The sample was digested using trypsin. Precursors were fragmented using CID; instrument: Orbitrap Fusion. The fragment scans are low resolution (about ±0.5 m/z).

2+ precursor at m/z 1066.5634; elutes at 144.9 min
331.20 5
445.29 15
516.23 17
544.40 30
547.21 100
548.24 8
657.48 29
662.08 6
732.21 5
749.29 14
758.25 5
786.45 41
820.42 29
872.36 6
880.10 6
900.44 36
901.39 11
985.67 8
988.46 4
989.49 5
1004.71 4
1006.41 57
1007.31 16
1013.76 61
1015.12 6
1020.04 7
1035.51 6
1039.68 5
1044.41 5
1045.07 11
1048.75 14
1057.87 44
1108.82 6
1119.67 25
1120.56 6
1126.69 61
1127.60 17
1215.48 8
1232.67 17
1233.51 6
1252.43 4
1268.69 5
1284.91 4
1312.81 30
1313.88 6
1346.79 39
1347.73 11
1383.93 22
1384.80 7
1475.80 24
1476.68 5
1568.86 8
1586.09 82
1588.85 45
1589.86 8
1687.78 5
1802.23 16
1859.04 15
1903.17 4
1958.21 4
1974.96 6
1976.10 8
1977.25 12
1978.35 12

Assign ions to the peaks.
y5 547.21 | y7 749.29 | y8 820.42 | y9 1006.41 | y10 1119.67 | y11 1232.67 | y12 1346.79 | y13 1475.80 | y14 1588.85 | y15 1687.78 | y16 1802.23 | b1 331.20 | b2 445.29 | b3 544.40 | b4 657.48 | b5 786.45 | b6 900.44 | b7 1013.76 | b8 1126.69 | b9 1312.81 | b10 1383.93 | b12 1586.09 | b15 1859.04 | b16 1958.21 | y9-H2O 988.46 | y9-NH3 989.49 | b8-H2O 1108.82 | b12-NH3 1568.86 | a3 516.23 | a7 985.67 | a9 1284.91 | parent-H2O++ 1057.87 | y5 iso1 548.24 | b6 iso1 901.39 | y9 iso1 1007.31 | y10 iso1 1120.56 | b8 iso1 1127.60 | y11 iso1 1233.51 | b9 iso1 1313.88 | y12 iso1 1347.73 | b10 iso1 1384.80 | y13 iso1 1476.68 | y14 iso1 1589.86

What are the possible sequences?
{"[TMT6plex]-TNVLENLIWASDGSEVR": "99%"}

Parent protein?
Atrazine chlorohydrolase (PAPYR_8867, A0ABQ8U9P2), residues 450 to 466.

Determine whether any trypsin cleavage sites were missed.
The peptide contains none.

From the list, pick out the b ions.
b1, b2, b3, b4, b5, b6, b7, b8, b9, b10, b12, b15 and b16.

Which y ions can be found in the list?
y5, y7, y8, y9, y10, y11, y12, y13, y14, y15 and y16.